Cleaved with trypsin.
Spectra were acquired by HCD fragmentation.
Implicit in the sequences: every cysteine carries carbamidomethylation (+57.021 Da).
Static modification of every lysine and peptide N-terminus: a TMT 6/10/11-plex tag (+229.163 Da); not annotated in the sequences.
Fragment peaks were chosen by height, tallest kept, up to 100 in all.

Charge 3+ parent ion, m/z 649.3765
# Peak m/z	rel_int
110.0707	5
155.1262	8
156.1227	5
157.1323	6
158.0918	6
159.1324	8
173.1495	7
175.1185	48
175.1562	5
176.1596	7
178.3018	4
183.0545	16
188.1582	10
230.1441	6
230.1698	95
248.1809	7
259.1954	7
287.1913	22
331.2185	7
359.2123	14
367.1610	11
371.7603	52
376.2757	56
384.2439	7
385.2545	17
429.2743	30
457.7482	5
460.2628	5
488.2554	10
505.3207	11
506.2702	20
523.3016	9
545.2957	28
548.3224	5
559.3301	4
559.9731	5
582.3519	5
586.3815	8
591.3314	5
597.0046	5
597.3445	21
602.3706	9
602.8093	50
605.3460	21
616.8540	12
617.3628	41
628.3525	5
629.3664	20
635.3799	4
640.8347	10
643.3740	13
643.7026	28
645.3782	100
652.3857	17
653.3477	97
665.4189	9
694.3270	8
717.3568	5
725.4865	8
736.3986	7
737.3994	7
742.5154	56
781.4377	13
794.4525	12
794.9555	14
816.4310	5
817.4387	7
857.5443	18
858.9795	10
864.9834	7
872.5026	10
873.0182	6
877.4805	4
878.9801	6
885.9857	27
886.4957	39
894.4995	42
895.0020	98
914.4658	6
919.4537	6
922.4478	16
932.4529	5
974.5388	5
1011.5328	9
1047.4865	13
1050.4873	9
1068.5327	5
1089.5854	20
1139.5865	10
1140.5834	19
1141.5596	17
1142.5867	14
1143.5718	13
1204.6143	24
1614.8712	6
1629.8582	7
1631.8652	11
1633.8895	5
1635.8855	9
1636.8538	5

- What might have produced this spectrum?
  1. EEEKDDKPIR (0.99)

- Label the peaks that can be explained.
  175.1185 (y1), 385.2545 (y3), 742.5154 (y4), 371.7603 (y4++), 857.5443 (y5), 429.2743 (y5++), 665.4189 (y7++), 794.4525 (y9++), 359.2123 (b1), 488.2554 (b2), 1089.5854 (b5), 545.2957 (b5++), 1204.6143 (b6), 602.8093 (b6++), 781.4377 (b7++), 886.4957 (b9++), 158.0918 (y1-NH3), 725.4865 (y4-NH3), 331.2185 (a1), 460.2628 (a2), 643.3740 (precursor-H2O+++), 643.7026 (precursor-NH3+++), 717.3568 (int(EKDD)), 230.1698 (cleaved tag), 794.9555 (y9++ isotope)

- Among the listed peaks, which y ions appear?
  y1, y3, y4, y5, y7 and y9.